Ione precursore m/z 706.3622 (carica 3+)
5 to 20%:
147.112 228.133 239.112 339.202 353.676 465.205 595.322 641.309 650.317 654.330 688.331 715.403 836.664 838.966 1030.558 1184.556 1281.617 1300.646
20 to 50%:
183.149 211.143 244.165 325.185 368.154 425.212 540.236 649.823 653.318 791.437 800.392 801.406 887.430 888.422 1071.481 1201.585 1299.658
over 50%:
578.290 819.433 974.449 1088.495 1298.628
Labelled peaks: y3+ at 425.212 | y4+ at 540.236 | y5+ at 653.318 | y6+ at 800.392 | y7+ at 887.430 | y8+ at 974.449 | y9+ at 1088.495 | y10+ at 1201.585 | y11+ at 1298.628 | y11++ at 649.823 | b2+ at 239.112 | b3+ at 368.154 | b4+ at 465.205 | b5+ at 578.290 | b6++ at 353.676 | b7+ at 819.433 | y9-NH3+ at 1071.481 | y10-NH3+ at 1184.556 | y11-NH3+ at 1281.617 | y11-NH3++ at 641.309 | b6-H2O+ at 688.331 | b7-H2O+ at 801.406 | b12-H2O+ at 1299.658 | b12-NH3+ at 1300.646 | a7+ at 791.437 | int PL-CO at 183.149 | int PL at 211.143 | int LN at 228.133 | int PLN at 325.185 | int PLQ at 339.202
Best hit: HTEPLQLPLNSSFLDYSR [0.99]
Mods: none | Monoisotopic mass: 2116.0589 Da | Mass error: +2.8 ppm | Intensity explained: 89% | Source protein: Target of rapamycin complex 1 subunit KOG1 (KOG1, P38873) | Residues: 1132-1149 | Neutral mass: 2116.065 Da

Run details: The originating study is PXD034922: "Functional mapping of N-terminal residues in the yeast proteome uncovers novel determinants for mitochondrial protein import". Sample organism: Saccharomyces cerevisiae. Conditions of this sample: strain: BY4741; material: cells; genotype: ARD1-protein A tagged; treatment: bait Ard1p (NatA); extract: IgG affinity purification of translating ribosomes (sel-TRAP). Protease used: trypsin. Instrument: Q Exactive, HCD.